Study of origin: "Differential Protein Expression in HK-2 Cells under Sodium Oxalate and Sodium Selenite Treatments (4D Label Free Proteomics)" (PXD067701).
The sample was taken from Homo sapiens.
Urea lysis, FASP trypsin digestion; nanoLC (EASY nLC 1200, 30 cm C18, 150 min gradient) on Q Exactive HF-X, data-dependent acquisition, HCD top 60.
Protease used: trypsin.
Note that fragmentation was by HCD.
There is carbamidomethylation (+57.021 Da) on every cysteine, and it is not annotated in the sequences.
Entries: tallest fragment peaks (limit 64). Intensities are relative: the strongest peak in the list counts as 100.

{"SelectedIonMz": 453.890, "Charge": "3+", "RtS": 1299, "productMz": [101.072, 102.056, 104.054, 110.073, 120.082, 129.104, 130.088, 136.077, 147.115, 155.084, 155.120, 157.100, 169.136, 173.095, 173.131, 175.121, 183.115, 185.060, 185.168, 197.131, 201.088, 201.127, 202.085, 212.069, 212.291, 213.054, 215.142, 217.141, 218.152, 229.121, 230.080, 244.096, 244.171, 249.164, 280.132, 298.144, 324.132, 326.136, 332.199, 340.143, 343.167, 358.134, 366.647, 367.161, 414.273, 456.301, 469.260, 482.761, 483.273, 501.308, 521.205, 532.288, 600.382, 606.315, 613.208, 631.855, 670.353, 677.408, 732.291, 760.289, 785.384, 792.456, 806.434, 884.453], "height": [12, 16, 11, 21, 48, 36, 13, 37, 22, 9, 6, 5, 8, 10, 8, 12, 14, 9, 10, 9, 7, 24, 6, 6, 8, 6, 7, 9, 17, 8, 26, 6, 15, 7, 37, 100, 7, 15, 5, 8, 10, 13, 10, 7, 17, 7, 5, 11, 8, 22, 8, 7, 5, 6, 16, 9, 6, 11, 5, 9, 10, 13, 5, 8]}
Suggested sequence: DAHECFVSPVAK
Probability: 0.99
Modifications: only the fixed ones | Elemental formula: C59H90N16O19S | Monoisotopic mass: 1358.6289 Da | Protein match: Monofunctional C1-tetrahydrofolate synthase, mitochondrial (MTHFD1L, Q6UB35) | Protein positions: 194-205 | Protein's organism: Homo sapiens | Measured neutral mass: 1358.648 Da | Cleavage: one end was not made by the enzyme | Order not shown by the fragments: D1-H3, E4-C5, P9-V10
Fragment ions:
imm. F 120.08
y1-H2O 129.10
y2-NH3 201.13
y5 501.31
y1 147.12
imm. H 110.07
y2 218.15
y4 414.27
imm. E 102.06
b5 613.21
y1-NH3 130.09
b6 760.29
b3 324.13
y6 600.38